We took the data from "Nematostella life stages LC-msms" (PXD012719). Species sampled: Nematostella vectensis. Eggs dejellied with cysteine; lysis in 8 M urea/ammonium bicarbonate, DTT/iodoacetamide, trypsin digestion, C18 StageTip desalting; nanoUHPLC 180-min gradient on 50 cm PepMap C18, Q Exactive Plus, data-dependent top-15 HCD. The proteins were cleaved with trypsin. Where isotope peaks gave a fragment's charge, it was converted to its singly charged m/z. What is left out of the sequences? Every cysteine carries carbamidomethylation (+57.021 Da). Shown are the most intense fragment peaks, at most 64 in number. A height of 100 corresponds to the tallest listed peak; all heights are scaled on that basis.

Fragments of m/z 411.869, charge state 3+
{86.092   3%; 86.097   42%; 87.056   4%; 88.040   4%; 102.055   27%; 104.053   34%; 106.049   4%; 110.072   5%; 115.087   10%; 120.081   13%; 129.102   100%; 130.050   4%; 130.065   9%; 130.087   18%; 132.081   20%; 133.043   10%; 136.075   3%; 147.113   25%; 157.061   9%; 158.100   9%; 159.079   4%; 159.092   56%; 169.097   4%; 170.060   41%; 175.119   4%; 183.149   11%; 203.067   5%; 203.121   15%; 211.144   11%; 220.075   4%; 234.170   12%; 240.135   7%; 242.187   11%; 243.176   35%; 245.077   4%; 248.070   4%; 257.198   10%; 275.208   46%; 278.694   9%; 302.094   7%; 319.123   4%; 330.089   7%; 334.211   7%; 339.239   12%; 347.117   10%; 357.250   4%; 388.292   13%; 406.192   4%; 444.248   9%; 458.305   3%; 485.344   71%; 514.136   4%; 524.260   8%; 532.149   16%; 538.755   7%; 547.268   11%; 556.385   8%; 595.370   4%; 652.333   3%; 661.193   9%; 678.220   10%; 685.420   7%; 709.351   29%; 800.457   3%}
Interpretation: WCSDEAPIKK, very strong
Molecular formula: C54H84N14O17S; Calculated mass: 1232.5860 Da; Bond coverage: 9 of 9; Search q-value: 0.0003; Observed mass: 1232.585 Da
Ions assigned:
{86.092   3% = unknown; 86.097   42% = immonium L/I; 87.056   4% = unknown; 88.040   4% = immonium D; 102.055   27% = immonium E; 104.053   34% = unknown; 106.049   4% = unknown; 110.072   5% = unknown; 115.087   10% = unknown; 120.081   13% = unknown; 129.102   100% = y1-H2O+; 130.050   4% = unknown; 130.065   9% = unknown; 130.087   18% = y1-NH3+; 132.081   20% = unknown; 133.043   10% = immonium C(cam); 136.075   3% = unknown; 147.113   25% = y1+; 157.061   9% = unknown; 158.100   9% = unknown; 159.079   4% = unknown; 159.092   56% = immonium W; 169.097   4% = AP internal; 170.060   41% = unknown; 175.119   4% = unknown; 183.149   11% = PI-CO internal; 203.067   5% = SD internal; 203.121   15% = unknown; 211.144   11% = PI internal; 220.075   4% = CS-CO internal; 234.170   12% = unknown; 240.135   7% = unknown; 242.187   11% = IK internal; 243.176   35% = y4++; 245.077   4% = DE internal; 248.070   4% = CS internal; 257.198   10% = y2-H2O+; 275.208   46% = y2+; 278.694   9% = y5++; 302.094   7% = unknown; 319.123   4% = a2+; 330.089   7% = unknown; 334.211   7% = y6-H2O++; 339.239   12% = PIK internal; 347.117   10% = b2+; 357.250   4% = unknown; 388.292   13% = y3+; 406.192   4% = parent-NH3+++; 444.248   9% = y8++; 458.305   3% = unknown; 485.344   71% = y4+; 514.136   4% = unknown; 524.260   8% = y9++; 532.149   16% = unknown; 538.755   7% = unknown; 547.268   11% = unknown; 556.385   8% = y5+; 595.370   4% = unknown; 652.333   3% = unknown; 661.193   9% = unknown; 678.220   10% = b5+; 685.420   7% = y6+; 709.351   29% = unknown; 800.457   3% = y7+}